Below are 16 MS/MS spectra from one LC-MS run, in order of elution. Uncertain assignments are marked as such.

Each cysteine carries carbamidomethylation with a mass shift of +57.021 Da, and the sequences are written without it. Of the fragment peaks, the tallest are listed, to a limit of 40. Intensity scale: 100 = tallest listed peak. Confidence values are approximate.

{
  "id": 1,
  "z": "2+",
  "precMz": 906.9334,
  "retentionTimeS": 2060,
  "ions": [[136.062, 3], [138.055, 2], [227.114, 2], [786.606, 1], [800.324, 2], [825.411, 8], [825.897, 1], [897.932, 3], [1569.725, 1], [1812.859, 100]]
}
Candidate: KDTVWENYPLYCPK (confidence 0.25)
Annotation: parent-18^2 = 897.932, b12 = 1569.725, parent = 1812.859

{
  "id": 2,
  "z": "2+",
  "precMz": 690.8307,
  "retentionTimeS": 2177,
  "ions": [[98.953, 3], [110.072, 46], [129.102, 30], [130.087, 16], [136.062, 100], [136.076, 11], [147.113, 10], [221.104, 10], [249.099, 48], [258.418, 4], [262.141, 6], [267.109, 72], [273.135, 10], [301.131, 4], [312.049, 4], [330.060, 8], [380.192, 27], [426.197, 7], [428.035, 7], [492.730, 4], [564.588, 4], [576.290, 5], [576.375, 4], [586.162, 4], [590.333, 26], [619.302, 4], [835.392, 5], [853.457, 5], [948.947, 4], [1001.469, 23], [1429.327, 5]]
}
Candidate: EHIPAEQWQDK (confidence 0.90)
Modifications: none
Calculated monoisotopic mass: 1379.6470 Da
Bonds covered: 4 of 10
Annotation: immonium H = 110.072, y1-18 = 129.102, y1-17 = 130.087, y1 = 147.113, b2-18 = 249.099, y2 = 262.141, b2 = 267.109, b3 = 380.192, int(PAEQ) = 426.197, y8-17^2 = 492.730, y8 = 1001.469

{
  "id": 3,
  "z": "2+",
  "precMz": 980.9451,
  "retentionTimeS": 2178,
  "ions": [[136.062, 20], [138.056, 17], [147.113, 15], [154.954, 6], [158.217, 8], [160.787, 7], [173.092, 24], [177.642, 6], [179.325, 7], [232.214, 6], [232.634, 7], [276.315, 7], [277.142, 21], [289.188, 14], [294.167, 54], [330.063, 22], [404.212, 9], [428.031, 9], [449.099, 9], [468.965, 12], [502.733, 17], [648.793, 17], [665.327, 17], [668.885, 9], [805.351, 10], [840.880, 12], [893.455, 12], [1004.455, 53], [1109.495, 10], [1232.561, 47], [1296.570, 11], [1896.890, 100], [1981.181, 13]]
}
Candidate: HRPETNM[Oxidation]ADLDNFDAAK (confidence 0.90)
Modifications: oxidation on M7
Calculated monoisotopic mass: 1959.8745 Da
Bonds covered: 5 of 16
Annotation: y1 = 147.113, b2-17 = 277.142, y3 = 289.188, b2 = 294.167, y4 = 404.212, b11^2 = 648.793, y6 = 665.327, b9-64 = 1004.455, b11-64 = 1232.561, b11 = 1296.570

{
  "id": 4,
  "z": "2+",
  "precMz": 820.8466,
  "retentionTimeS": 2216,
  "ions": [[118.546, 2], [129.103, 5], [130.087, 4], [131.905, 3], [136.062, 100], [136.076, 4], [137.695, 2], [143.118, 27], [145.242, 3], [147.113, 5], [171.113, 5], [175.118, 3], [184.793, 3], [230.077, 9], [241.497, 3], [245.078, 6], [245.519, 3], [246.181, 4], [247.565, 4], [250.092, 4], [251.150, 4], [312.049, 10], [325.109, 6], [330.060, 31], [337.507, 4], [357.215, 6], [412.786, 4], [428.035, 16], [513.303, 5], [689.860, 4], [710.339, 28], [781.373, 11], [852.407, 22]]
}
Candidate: GLNDDNCAAGYDEVK (confidence 0.90)
Modifications: only the fixed ones
Calculated monoisotopic mass: 1639.6784 Da
Bonds covered: 6 of 14
Annotation: y1-18 = 129.103, y1-17 = 130.087, immonium Y = 136.076, a2 = 143.118, y1 = 147.113, b2 = 171.113, y2 = 246.181, y3-18 = 357.215, y6 = 710.339, y7 = 781.373, y8 = 852.407

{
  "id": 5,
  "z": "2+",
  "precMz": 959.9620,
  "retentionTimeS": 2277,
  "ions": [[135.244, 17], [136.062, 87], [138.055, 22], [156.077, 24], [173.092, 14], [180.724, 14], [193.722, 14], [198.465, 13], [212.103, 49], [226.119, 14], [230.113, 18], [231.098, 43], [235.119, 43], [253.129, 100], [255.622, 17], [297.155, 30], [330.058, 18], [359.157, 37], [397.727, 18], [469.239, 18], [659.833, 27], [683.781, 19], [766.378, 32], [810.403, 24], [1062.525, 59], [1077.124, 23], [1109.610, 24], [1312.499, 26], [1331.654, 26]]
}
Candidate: TEQTQPTAPAQPTSDIPH (confidence 0.90)
Modifications: none
Calculated monoisotopic mass: 1917.9068 Da
Bonds covered: 7 of 17
Annotation: y1 = 156.077, b2 = 231.098, y2-18 = 235.119, y2 = 253.129, int(PAQ) = 297.155, b3 = 359.157, y7 = 766.378, y10 = 1062.525, y13 = 1331.654

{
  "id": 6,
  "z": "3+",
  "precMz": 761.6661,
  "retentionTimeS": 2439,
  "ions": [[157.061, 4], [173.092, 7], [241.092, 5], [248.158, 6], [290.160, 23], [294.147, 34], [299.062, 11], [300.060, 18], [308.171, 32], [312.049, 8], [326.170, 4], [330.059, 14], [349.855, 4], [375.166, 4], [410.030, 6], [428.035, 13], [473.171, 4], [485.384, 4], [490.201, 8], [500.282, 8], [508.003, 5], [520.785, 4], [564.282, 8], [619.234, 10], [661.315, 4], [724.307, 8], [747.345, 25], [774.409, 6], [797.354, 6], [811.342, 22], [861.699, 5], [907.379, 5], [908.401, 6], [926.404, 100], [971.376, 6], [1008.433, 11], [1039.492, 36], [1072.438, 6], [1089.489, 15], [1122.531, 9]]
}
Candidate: GIHPNYDEITATCSCGNVM[Oxidation]K (confidence 0.99)
Modifications: oxidation on M19
Calculated monoisotopic mass: 2281.9766 Da
Bonds covered: 10 of 19
Annotation: int(TA) = 173.092, b3-18 = 290.160, y2 = 294.147, b3 = 308.171, int(PNY) = 375.166, y5-64 = 500.282, y5 = 564.282, int(PNYDE) = 619.234, y6 = 724.307, y7-64 = 747.345, b7 = 797.354, y7 = 811.342, y8-64 = 907.379, b8-18 = 908.401, b8 = 926.404, y8 = 971.376, b9 = 1039.492, y9 = 1072.438, b10-18 = 1122.531

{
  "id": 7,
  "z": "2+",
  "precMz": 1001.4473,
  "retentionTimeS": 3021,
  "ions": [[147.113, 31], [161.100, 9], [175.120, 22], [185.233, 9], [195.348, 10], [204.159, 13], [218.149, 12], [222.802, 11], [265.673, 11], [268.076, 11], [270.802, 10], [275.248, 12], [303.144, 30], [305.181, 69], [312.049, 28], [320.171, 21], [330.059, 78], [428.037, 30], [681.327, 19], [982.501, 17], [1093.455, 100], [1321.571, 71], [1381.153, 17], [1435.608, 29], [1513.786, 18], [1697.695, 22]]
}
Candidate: YRPETEMADLDNFDSAK (confidence 0.90)
Modifications: none
Calculated monoisotopic mass: 2000.8786 Da
Bonds covered: 7 of 16
Annotation: y1 = 147.113, y2 = 218.149, b2-17 = 303.144, y3 = 305.181, b2 = 320.171, y6 = 681.327, b9 = 1093.455, b11 = 1321.571, b12 = 1435.608, b14 = 1697.695

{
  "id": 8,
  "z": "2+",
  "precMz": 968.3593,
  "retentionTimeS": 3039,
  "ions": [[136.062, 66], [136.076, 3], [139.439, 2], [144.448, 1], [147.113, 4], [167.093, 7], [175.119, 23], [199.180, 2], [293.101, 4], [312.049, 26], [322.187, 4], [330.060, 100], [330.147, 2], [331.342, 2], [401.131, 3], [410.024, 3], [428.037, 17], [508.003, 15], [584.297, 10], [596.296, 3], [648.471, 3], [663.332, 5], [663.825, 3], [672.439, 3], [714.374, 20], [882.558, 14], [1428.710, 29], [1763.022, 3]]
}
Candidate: no reliable match

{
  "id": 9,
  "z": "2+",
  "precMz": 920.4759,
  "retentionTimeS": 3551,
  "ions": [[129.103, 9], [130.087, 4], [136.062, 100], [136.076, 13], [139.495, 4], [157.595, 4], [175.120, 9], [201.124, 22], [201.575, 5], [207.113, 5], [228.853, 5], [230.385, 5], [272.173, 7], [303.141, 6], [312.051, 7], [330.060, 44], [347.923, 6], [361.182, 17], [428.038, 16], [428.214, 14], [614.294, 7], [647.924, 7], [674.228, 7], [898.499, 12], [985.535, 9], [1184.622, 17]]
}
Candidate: DLQALDAQSPLIVDEGR (confidence 0.90)
Modifications: none
Calculated monoisotopic mass: 1838.9374 Da
Bonds covered: 6 of 16
Annotation: y1 = 175.120, a2 = 201.124, y3 = 361.182, b4 = 428.214, y8 = 898.499, y9 = 985.535, y11 = 1184.622

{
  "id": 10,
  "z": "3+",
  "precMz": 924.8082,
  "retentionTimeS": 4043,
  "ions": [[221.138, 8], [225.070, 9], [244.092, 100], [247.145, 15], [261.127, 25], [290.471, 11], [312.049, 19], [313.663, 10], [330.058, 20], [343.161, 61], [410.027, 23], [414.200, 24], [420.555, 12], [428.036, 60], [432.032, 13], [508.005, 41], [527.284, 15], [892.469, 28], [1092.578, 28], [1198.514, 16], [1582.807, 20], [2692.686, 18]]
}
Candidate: DQVALVSQNVHLFNDTVANNIAYAR (confidence 0.90)
Modifications: none
Calculated monoisotopic mass: 2771.3991 Da
Bonds covered: 6 of 24
Annotation: b2 = 244.092, b3 = 343.161, b4 = 414.200, b5 = 527.284, y8 = 892.469, y10 = 1092.578

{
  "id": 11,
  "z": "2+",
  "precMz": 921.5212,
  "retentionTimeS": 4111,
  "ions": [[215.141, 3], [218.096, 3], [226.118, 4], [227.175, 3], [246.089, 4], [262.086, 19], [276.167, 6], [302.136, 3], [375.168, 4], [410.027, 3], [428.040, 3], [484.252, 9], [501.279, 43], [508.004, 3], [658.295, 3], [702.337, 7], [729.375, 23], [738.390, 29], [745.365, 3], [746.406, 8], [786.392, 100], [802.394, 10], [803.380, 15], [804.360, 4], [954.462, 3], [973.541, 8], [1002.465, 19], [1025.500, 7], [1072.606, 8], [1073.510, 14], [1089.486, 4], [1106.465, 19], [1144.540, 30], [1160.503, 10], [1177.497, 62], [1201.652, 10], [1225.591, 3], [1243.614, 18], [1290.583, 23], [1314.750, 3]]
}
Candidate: TAELLLEVNLGATAIGTR (confidence 0.90)
Modifications: none
Calculated monoisotopic mass: 1841.0258 Da
Bonds covered: 7 of 17
Annotation: y2 = 276.167, b3 = 302.136, y8-17 = 729.375, y8 = 746.406, y10 = 973.541, y11 = 1072.606, y12 = 1201.652, y13 = 1314.750

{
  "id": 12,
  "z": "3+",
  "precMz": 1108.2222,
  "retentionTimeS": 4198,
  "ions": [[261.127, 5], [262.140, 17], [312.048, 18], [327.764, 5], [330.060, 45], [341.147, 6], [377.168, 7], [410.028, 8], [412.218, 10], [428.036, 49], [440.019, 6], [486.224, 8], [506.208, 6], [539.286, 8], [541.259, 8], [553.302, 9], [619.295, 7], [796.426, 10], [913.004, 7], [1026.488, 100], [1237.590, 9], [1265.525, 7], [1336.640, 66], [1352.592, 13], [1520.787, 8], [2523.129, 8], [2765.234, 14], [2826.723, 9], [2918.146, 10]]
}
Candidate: DDVRPLNTDPNVLVM[Oxidation]PADGVISQLGAIEDDK (confidence 0.90)
Modifications: oxidation on M15
Calculated monoisotopic mass: 3321.6399 Da
Bonds covered: 8 of 30
Annotation: y2 = 262.140, int(PADG) = 341.147, y3 = 377.168, b4 = 486.224, y4 = 506.208, int(PLNTD) = 541.259, int(PADGVI) = 553.302, y5 = 619.295, b9 = 1026.488, b11 = 1237.590, b12 = 1336.640

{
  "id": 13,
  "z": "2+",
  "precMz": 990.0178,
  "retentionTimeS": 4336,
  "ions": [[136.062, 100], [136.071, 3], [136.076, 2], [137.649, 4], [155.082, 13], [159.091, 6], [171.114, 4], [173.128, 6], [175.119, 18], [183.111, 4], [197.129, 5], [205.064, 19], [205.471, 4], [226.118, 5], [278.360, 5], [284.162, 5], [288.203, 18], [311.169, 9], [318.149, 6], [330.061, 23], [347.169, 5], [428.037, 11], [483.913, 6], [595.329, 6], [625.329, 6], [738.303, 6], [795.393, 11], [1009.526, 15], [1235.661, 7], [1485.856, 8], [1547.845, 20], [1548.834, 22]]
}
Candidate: GM[Oxidation]LNPGSALLTLSYLGAER (confidence 0.90)
Modifications: oxidation on M2
Calculated monoisotopic mass: 1978.0194 Da
Bonds covered: 6 of 18
Annotation: immonium Y = 136.076, y1 = 175.119, b2 = 205.064, b3 = 318.149, y7 = 795.393, y9 = 1009.526, y15 = 1547.845

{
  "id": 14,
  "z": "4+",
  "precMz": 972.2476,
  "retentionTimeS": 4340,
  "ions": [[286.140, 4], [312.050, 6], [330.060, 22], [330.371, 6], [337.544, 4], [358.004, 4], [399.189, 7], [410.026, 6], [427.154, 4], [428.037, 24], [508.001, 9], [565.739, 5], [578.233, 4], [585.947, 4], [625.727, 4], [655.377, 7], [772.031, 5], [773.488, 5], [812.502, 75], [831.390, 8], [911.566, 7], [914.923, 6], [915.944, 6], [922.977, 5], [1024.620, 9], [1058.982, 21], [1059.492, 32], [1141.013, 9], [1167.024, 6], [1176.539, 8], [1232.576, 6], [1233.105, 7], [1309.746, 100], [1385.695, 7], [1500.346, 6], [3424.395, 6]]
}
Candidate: FAGDLFHTRPLEEEADSSNYALIPTAEVPLTNLVR (confidence 0.60)
Annotation: int(GDL) = 286.140, int(PTAE) = 399.189, y12^2 = 655.377, y7 = 812.502, y8 = 911.566, b16^2 = 914.923, b19^2 = 1058.982, b19^2 M+1 = 1059.492, b21-18^2 = 1167.024, b22^2 = 1232.576, y12 = 1309.746

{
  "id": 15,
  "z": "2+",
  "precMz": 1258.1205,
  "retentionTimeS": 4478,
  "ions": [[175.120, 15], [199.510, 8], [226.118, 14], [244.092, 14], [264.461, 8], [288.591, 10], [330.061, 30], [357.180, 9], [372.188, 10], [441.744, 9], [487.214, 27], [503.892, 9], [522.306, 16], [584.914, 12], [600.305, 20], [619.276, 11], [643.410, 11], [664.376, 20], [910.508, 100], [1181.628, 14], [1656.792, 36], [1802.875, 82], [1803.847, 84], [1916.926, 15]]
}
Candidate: DKQDLIFGCEQGVDFVAASFIR (confidence 0.90)
Modifications: only the fixed ones
Calculated monoisotopic mass: 2514.2213 Da
Bonds covered: 9 of 21
Annotation: y1 = 175.120, b2-18 = 226.118, int(QD) = 244.092, int(QDL) = 357.180, b3 = 372.188, b4 = 487.214, y4 = 522.306, b5 = 600.305, y6 = 664.376, y8 = 910.508, y11 = 1181.628, y16 = 1802.875

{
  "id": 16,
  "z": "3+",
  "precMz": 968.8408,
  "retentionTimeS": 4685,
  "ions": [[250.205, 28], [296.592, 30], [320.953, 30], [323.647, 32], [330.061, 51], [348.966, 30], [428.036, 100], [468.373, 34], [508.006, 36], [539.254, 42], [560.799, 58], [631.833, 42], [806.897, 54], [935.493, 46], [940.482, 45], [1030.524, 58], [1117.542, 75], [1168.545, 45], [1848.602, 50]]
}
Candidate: AASIEHVVQNAAALDIALSGEELAQLDR (confidence 0.60)
Annotation: b11^2 = 560.799, b13^2 = 631.833, b9 = 935.493, y9 = 1030.524, y10 = 1117.542

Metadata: Runs appear to be phosphoproteomic analyses (HAMMOC phosphopeptide enrichment) of Klebsiella pneumoniae and a magA-related sample. The protein sample was treated with trypsin for digestion.